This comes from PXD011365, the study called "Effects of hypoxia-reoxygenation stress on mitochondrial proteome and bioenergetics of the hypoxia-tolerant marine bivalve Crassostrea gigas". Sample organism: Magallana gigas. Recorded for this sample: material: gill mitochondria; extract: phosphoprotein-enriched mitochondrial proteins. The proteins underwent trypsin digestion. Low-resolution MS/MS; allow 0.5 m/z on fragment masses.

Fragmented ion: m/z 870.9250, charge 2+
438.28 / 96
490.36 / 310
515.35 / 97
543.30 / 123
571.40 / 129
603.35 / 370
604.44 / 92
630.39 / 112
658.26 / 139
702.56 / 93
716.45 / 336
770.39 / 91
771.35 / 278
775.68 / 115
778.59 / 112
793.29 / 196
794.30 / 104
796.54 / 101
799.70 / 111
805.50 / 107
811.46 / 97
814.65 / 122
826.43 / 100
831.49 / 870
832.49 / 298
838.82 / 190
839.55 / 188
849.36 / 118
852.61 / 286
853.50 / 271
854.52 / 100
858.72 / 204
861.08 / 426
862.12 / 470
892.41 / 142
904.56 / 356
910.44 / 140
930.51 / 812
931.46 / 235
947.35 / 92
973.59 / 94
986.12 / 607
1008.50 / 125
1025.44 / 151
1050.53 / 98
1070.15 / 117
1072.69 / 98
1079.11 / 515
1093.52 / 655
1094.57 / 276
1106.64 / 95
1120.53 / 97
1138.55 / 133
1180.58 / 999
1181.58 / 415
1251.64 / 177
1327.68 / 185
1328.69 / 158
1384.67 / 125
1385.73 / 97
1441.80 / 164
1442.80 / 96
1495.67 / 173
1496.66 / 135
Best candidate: LGEGGFSYVDLIEDAR (very high)
Modified residues: none; Calculated mass: 1739.8366 Da; Precursor mass error: -0.7 ppm; Matched intensity: 61%
Fragment assignments:
438.28 / 96 = none
490.36 / 310 = y4
515.35 / 97 = none
543.30 / 123 = b6-H2O
571.40 / 129 = none
603.35 / 370 = y5
604.44 / 92 = y5 13C
630.39 / 112 = b7-H2O
658.26 / 139 = none
702.56 / 93 = none
716.45 / 336 = y6
770.39 / 91 = none
771.35 / 278 = none
775.68 / 115 = none
778.59 / 112 = none
793.29 / 196 = b8-H2O
794.30 / 104 = b8-H2O 13C
796.54 / 101 = none
799.70 / 111 = none
805.50 / 107 = none
811.46 / 97 = b8
814.65 / 122 = y15²⁺
826.43 / 100 = none
831.49 / 870 = y7
832.49 / 298 = y7 13C
838.82 / 190 = none
839.55 / 188 = none
849.36 / 118 = none
852.61 / 286 = none
853.50 / 271 = none
854.52 / 100 = none
858.72 / 204 = none
861.08 / 426 = none
862.12 / 470 = parent-H2O²⁺
892.41 / 142 = b9-H2O
904.56 / 356 = none
910.44 / 140 = b9
930.51 / 812 = y8
931.46 / 235 = y8 13C
947.35 / 92 = none
973.59 / 94 = none
986.12 / 607 = none
1008.50 / 125 = none
1025.44 / 151 = b10
1050.53 / 98 = none
1070.15 / 117 = none
1072.69 / 98 = none
1079.11 / 515 = none
1093.52 / 655 = y9
1094.57 / 276 = y9 13C
1106.64 / 95 = none
1120.53 / 97 = b11-H2O
1138.55 / 133 = b11
1180.58 / 999 = y10
1181.58 / 415 = y10 13C
1251.64 / 177 = b12
1327.68 / 185 = y11
1328.69 / 158 = y11 13C
1384.67 / 125 = y12
1385.73 / 97 = y12 13C
1441.80 / 164 = y13
1442.80 / 96 = y13 13C
1495.67 / 173 = b14
1496.66 / 135 = b14 13C